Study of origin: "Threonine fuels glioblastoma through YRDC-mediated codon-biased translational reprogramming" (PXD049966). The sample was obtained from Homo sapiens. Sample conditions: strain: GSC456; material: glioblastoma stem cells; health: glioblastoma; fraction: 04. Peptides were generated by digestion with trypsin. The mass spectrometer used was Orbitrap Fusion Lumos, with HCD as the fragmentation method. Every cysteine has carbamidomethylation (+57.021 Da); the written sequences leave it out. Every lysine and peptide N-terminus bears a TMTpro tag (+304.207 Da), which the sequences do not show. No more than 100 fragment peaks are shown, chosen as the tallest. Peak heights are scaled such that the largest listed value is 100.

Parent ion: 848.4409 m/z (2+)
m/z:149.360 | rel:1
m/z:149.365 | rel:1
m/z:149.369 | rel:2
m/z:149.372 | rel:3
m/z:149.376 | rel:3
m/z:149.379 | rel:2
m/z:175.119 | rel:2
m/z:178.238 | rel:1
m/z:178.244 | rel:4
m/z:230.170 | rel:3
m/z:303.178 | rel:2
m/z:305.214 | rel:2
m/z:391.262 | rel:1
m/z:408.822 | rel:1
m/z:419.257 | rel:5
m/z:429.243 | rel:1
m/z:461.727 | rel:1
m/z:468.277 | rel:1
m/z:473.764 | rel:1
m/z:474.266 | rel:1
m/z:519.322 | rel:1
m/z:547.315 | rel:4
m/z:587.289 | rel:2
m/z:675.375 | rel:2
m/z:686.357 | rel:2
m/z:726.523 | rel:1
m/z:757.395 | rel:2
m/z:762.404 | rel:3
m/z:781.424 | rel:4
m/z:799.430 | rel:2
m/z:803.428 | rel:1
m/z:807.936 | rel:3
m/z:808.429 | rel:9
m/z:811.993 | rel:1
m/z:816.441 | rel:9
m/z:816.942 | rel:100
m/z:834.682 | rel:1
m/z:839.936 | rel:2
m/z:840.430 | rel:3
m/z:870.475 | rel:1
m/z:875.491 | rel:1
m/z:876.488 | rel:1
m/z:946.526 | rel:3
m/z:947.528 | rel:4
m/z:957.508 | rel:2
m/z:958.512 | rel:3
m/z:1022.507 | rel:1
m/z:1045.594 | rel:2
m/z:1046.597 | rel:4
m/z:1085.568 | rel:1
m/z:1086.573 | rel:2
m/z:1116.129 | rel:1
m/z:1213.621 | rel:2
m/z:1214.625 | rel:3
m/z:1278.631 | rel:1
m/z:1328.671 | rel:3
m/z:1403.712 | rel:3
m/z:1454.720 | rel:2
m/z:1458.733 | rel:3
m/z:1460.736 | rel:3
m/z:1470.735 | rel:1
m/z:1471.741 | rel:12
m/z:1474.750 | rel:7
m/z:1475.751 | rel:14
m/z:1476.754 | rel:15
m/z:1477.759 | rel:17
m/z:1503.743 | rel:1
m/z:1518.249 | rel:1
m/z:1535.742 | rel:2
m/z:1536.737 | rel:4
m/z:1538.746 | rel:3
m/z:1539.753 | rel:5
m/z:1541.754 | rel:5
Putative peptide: NQQSLAVSNM[Oxidation]GAR 90%
Mods: oxidation on M10; Backbone bonds with an ion: 9 of 12; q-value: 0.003; Source protein: Tyrosine-protein phosphatase non-receptor type 9 (PTPN9, P43378); Measured neutral mass: 1694.867 Da; Stretches of unproven order: S8-M10, G11-A12
Peak identities:
  175.119 y1
  303.178 y3
  305.214 whole tag
  391.262 a1
  419.257 b1
  519.322 a2
  547.315 b2
  587.289 y6-CH4SO
  675.375 b3
  686.357 y7-CH4SO
  757.395 y8-CH4SO
  762.404 b4
  816.441 prec-CH4SO^2+
  870.475 y9-CH4SO
  875.491 b5
  876.488 b5 isotope
  946.526 b6
  957.508 y10-CH4SO
  1045.594 b7
  1085.568 y11-CH4SO
  1086.573 y11-CH4SO isotope
  1213.621 y12-CH4SO
  1503.743 b12-H2O